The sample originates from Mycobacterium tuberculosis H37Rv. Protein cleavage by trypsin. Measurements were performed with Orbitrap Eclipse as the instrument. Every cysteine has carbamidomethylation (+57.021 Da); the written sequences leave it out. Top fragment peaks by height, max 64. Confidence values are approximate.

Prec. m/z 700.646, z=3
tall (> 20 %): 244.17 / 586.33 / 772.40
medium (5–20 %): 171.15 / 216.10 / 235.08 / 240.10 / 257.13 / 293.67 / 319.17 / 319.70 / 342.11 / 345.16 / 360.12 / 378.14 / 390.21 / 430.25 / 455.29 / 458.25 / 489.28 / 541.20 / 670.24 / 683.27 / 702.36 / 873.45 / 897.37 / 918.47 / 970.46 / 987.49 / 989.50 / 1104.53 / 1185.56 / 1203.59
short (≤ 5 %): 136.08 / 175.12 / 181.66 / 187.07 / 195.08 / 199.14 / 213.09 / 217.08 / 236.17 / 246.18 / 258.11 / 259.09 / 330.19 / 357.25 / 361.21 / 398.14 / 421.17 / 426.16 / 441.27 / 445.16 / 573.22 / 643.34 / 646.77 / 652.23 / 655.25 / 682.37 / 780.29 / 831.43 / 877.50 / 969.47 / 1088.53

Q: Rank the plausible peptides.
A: [+42.0106]-TSM[+15.9949]YEQVDTNTADPVAGSR
How sure: high

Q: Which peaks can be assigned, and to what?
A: 586.33: y_6, 772.40: y_8, 360.12: b_3-H2O, 293.67: y_6++, 873.45: y_9, 390.21: y_4, 240.10: int. EQ-H2O, 987.49: y_10, 489.28: y_5, 670.24: b_5, 319.17: y_3, 378.14: b_3, 1185.56: y_12-H2O, 897.37: b_7, 541.20: b_4, 970.46: y_10-NH3, 216.10: int. TN, 235.08: int. SM[+15.9949], 213.09: b_2-H2O, 652.23: b_5-H2O, 258.11: int. EQ, 780.29: b_6-H2O, 421.17: int. YEQ, 175.12: y_1, 1088.53: y_11, 969.47: y_10-H2O, 136.08: Y immonium, 398.14: int. SM[+15.9949]Y, 217.08: int. DT, 187.07: int. AD
Likely interfering peptide: VVVDASGNESIGVR (2+), giving 199.14: b_2, 831.43: y_8, 918.47: y_9, 989.50: y_10, 1104.53: y_11